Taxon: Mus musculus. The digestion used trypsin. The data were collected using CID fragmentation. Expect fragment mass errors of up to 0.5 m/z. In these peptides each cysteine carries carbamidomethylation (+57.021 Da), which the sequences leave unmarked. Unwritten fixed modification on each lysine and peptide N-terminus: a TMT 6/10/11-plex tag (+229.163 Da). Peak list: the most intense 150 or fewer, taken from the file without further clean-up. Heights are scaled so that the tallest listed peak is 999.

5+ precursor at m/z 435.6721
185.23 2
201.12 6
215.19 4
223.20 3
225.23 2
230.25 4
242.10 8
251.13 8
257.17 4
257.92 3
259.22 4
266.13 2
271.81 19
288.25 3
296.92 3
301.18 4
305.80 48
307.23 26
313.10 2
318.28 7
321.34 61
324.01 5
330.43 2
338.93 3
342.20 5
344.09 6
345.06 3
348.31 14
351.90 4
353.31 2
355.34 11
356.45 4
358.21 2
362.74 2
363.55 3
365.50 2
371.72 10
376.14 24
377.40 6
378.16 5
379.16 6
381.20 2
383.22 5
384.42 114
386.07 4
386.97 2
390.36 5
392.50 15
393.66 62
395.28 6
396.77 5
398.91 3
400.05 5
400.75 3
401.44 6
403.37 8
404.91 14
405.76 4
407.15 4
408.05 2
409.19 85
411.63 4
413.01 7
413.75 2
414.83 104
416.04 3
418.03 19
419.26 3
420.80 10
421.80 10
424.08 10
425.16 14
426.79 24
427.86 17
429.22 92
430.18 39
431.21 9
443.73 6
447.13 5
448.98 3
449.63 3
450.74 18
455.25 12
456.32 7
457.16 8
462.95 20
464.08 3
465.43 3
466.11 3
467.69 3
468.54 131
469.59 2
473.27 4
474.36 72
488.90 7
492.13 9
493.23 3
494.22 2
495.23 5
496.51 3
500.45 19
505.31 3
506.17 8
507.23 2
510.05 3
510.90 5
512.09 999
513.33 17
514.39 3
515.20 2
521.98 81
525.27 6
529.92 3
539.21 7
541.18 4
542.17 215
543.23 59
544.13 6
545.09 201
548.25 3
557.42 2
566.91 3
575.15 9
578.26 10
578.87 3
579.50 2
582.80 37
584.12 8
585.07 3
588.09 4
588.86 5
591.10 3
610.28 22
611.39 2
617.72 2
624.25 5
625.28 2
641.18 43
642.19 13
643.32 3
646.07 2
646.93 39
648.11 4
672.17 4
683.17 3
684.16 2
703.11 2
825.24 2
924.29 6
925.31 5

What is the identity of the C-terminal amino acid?
K = lysine.

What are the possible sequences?
1. AQLVLQHIPHVVPHK (0.99)

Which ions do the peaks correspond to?
305.80: y3²⁺; 376.14: y1; 429.22: b2; 474.36: y10³⁺; 512.09: y11³⁺; 521.98: y7²⁺; 542.17: b3; 543.23: b3 13C; 545.09: y12³⁺; 582.80: y13³⁺; 610.28: y3; 611.39: y3 13C; 641.18: b4; 642.19: b4 13C; 646.93: y9²⁺

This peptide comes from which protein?
Ubiquitin-protein ligase E3B (Ube3b, Q9ES34), residues 639 to 653.

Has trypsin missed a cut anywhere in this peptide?
No missed sites.

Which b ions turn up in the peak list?
b2, b3 and b4.